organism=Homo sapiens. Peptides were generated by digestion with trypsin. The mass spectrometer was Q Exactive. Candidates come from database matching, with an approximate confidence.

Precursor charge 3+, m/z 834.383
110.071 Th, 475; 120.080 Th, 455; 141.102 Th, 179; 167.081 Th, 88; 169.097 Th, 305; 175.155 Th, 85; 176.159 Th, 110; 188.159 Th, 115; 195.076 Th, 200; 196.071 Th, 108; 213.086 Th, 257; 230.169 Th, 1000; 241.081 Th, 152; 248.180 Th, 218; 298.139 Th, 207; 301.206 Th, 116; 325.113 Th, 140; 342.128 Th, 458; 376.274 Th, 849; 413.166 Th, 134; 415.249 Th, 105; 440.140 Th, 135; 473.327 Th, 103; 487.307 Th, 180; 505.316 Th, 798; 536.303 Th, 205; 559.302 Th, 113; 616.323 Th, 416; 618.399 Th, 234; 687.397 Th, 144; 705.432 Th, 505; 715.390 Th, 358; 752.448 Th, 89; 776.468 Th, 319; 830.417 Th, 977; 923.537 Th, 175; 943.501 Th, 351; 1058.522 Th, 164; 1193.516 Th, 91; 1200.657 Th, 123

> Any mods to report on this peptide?
Yes; a TMT 6/10/11-plex tag on the N-terminus, phosphorylation on S10, phosphorylation on S11 and a TMT 6/10/11-plex tag on K19.

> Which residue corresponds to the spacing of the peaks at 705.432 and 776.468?
The step is 71.036; alanine (A) has residue mass 71.037 and matches it.

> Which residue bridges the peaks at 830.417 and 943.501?
Measured gap 113.084 versus residue mass 113.084: a match to leucine or isoleucine (L/I).

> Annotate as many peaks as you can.
120.08 is F immonium, 230.17 is tag ion, 301.21 is b1, 376.27 is y1, 415.25 is b2, 487.31 is y2-H2O, 505.32 is y2, 559.30 is b4, 616.32 is b5, 618.40 is y3, 687.40 is a6, 705.43 is y4, 715.39 is b6, 776.47 is y5, 830.42 is b7, 923.54 is y6, 943.50 is b8, 1058.52 is b9

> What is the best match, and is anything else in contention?
(tmt)-ANSGGVDLDS(ph)S(ph)GEFASIEK(tmt) 99%

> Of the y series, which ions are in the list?
y1, y2, y3, y4, y5 and y6.

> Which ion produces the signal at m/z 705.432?
m/z 705.432: y4, the last 4 residues (SIEK), charge 1+.